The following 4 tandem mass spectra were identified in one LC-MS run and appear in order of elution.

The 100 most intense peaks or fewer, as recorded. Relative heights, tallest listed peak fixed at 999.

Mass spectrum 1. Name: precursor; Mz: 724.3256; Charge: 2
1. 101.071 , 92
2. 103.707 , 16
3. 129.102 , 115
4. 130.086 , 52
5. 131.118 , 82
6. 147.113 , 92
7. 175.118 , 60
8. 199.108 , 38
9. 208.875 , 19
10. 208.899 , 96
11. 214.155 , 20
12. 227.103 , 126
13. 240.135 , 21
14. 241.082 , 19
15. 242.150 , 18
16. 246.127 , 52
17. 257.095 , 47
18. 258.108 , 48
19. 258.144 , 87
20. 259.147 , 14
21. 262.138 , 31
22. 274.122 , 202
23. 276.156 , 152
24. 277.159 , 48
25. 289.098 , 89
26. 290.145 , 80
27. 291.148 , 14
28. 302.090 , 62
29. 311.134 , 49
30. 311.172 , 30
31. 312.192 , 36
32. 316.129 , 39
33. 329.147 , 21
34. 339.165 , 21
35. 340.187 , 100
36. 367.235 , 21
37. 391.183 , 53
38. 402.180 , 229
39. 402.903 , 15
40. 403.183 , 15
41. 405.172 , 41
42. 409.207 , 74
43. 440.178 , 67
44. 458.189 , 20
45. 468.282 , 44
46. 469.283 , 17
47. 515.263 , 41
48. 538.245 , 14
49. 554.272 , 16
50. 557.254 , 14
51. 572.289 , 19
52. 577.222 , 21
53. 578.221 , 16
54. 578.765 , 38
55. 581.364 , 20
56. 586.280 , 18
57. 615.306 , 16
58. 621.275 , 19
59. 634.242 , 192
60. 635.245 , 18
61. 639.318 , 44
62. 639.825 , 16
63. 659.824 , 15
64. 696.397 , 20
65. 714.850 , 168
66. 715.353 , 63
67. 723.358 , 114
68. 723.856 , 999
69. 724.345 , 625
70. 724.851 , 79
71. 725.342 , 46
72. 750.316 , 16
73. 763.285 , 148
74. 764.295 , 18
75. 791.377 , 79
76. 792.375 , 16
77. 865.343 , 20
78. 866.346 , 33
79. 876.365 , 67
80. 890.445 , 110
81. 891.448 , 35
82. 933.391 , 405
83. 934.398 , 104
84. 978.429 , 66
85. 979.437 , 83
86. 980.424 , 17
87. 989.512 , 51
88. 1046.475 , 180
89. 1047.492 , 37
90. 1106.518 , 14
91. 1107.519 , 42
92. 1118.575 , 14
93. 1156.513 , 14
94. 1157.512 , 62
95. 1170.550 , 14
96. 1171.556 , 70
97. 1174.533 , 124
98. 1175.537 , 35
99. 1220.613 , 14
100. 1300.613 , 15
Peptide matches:
#1 LC[Carbamidomethyl]QLGLEGGDDDR [confident, 99%]
Labelled peaks: 175.118 y1+, 290.145 y2+, 405.172 y3+, 577.222 y5+, 634.242 y6+, 763.285 y7+, 876.365 y8+, 933.391 y9+, 1046.475 y10+, 1174.533 y11+, 274.122 b2+, 402.180 b3+, 515.263 b4+, 572.289 b5+, 458.189 y9-H2O++, 1156.513 y11-H2O+, 1157.512 y11-NH3+, 578.765 y11-H2O++, 554.272 b5-H2O+, 246.127 a2+, 101.071 imm(Q), 291.148 y2+ iso1, 403.183 b3+ iso1, 578.221 y5+ iso1, 635.245 y6+ iso1, 934.398 y9+ iso1, 1175.537 y11+ iso1
Looks chimeric with: EAQEVVTEADVEK [z=2] - 147.113 y1+, 276.156 y2+, 329.147 b3+, 557.254 b5+, 791.377 y7+, 890.445 y8+, 989.512 y9+

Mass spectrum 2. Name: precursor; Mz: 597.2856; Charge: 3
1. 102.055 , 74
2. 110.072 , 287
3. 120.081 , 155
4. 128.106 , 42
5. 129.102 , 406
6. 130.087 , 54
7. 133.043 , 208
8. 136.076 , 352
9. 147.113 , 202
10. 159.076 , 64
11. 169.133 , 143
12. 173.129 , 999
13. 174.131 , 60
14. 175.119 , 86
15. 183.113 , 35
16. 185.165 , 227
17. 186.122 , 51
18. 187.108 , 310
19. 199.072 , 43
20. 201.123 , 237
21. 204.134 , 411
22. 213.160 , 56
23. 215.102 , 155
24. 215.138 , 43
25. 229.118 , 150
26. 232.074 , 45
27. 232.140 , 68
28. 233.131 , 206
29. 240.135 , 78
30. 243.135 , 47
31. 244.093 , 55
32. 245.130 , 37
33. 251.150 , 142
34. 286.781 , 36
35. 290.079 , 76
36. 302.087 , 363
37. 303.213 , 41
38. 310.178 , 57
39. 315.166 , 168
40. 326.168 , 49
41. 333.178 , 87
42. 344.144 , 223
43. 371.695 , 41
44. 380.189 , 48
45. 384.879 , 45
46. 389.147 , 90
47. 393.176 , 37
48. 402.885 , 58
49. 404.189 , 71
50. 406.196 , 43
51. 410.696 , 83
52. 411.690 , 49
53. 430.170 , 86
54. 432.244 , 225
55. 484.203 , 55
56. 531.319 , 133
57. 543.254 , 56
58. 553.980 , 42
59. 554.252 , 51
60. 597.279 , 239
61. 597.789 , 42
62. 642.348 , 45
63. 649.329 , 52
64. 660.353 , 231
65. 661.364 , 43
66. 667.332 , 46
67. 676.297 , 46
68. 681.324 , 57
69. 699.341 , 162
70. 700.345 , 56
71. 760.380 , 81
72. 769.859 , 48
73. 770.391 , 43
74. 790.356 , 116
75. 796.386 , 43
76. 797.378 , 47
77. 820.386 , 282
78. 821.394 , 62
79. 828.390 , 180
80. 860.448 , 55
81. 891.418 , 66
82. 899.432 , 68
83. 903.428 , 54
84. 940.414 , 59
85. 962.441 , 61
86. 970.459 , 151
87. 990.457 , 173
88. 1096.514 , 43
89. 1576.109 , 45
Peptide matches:
#1 YEHLGVEAAC[Carbamidomethyl]EVVEGK [confident, 99%]
Labelled peaks: 147.113 y1+, 204.134 y2+, 333.178 y3+, 432.244 y4+, 531.319 y5+, 660.353 y6+, 820.386 y7+, 410.696 y7++, 891.418 y8+, 962.441 y9+, 430.170 b3+, 543.254 b4+, 699.341 b6+, 828.390 b7+, 899.432 b8+, 970.459 b9+, 129.102 y1-H2O+, 130.087 y1-NH3+, 186.122 y2-H2O+, 187.108 y2-NH3+, 315.166 y3-H2O+, 642.348 y6-H2O+, 681.324 b6-H2O+, 389.147 internal-C[Carbamidomethyl]EV, 102.055 imm(E), 110.072 imm(H), 133.043 imm(C(cam)), 136.076 imm(Y), 700.345 b6+ iso1, 821.394 y7+ iso1

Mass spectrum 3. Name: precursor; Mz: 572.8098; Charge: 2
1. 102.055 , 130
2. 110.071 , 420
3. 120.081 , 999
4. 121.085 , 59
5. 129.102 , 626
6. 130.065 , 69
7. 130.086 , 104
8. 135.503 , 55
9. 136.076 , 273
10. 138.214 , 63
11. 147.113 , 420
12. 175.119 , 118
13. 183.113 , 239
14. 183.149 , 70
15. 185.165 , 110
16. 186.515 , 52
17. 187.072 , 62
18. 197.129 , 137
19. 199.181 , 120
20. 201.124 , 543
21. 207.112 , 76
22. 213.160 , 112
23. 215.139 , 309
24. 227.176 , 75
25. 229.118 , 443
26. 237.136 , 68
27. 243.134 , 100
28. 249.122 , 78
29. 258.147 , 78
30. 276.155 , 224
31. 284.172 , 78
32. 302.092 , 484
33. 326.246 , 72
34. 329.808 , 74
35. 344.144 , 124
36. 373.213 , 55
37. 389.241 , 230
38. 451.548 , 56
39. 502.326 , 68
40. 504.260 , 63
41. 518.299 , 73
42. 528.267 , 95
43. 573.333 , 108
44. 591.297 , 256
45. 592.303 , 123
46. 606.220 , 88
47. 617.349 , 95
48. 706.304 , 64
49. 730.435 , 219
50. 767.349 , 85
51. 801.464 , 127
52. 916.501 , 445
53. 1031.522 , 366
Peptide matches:
#1 LDDALDLIEK [confident, 99%]
Labelled peaks: 147.113 y1+, 276.155 y2+, 389.241 y3+, 502.326 y4+, 617.349 y5+, 730.435 y6+, 801.464 y7+, 916.501 y8+, 1031.522 y9+, 229.118 b2+, 344.144 b3+, 528.267 b5+, 129.102 y1-H2O+, 130.086 y1-NH3+, 258.147 y2-H2O+, 201.124 a2+, 102.055 imm(E)

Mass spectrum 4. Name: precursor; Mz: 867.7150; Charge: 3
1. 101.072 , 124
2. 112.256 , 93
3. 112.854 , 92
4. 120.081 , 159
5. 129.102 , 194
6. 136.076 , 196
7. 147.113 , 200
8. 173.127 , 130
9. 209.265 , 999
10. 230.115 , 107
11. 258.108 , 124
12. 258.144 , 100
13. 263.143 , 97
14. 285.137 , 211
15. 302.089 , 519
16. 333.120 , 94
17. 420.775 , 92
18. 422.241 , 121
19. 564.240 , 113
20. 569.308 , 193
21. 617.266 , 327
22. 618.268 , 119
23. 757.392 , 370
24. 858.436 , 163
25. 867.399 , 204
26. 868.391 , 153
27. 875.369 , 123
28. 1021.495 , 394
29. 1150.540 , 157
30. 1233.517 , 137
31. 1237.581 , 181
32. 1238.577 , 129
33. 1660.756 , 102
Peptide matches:
#1 FHTTMEQTQEMSEYTSTFFQK [confident, 99%]
Labelled peaks: 147.113 y1+, 422.241 y3+, 569.308 y4+, 757.392 y6+, 858.436 y7+, 1021.495 y8+, 1150.540 y9+, 1237.581 y10+, 285.137 b2+, 875.369 b7+, 1233.517 b10+, 617.266 b10++, 129.102 y1-H2O+, 258.144 y2-NH3+, 230.115 internal-QT, 258.108 internal-EQ, 101.072 imm(Q), 120.081 imm(F), 136.076 imm(Y), 1238.577 y10+ iso1

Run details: The sample analysed here came from Arabidopsis thaliana. Experimental condition: strain: Columbia-0; genotype: wild type. Proteins were subjected to digestion with trypsin. For these measurements the instrument was Q Exactive HF and fragmentation was done by HCD.